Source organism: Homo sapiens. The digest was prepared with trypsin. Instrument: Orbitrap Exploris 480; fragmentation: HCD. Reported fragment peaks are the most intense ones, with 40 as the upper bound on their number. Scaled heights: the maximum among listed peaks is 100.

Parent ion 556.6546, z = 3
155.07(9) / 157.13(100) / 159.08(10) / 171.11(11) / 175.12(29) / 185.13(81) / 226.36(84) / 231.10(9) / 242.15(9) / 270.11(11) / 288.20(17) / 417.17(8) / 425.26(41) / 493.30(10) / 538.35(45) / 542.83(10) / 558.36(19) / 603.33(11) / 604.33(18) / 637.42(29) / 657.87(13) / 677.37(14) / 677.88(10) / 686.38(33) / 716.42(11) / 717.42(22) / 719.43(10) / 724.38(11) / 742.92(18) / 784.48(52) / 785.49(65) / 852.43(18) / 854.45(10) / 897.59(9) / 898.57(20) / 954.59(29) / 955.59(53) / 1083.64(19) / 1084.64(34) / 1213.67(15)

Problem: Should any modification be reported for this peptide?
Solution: Nope.

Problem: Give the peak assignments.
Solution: {"175.12": "y1 +R", "288.20": "y2 +L", "425.26": "y3 +H", "538.35": "y4 +I", "637.42": "y5 +V", "784.48": "y6 +F", "954.59": "y8 +GL", "1083.64": "y9 +E", "185.13": "b2 +LA", "157.13": "a2", "159.08": "internal-GT", "171.11": "internal-LG", "231.10": "internal-TE", "242.15": "internal-ALG", "417.17": "internal-GTEE"}

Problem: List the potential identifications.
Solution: LALGTEEGLFVIHLR (0.99)